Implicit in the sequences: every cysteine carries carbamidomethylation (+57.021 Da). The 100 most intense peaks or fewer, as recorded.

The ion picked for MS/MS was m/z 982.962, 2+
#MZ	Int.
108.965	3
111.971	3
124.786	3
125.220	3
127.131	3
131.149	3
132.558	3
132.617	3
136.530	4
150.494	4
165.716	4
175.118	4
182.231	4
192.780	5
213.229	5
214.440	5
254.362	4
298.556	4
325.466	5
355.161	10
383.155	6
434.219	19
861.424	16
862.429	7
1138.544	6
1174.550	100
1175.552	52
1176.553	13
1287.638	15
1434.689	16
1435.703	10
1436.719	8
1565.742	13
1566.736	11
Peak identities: 175.12 y1, 434.22 y3, 861.42 y7, 1174.55 y10, 1287.64 y11, 1434.69 y12, 1565.74 y13, 383.16 b4-NH3, 862.43 y7 iso1, 1175.55 y10 iso1, 1176.55 y10 iso2, 1435.70 y12 iso1, 1566.74 y13 iso1
Sequence: GNDLMFIPTDAQIDQMR
Confidence: fairly high
Modified residues: none
Calculated mass: 1963.9132 Da
Backbone bonds with an ion: 7 of 16
Order not shown by the fragments: G1-L4, P8-D10, A11-D14, Q15-M16

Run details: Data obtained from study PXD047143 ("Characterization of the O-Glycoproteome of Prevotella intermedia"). Material from Prevotella intermedia ATCC 25611 = DSM 20706 was analysed. Conditions of this sample: strain: ATCC 25611. The proteins were cleaved with trypsin. What were the spectra measured on? Orbitrap Fusion Lumos.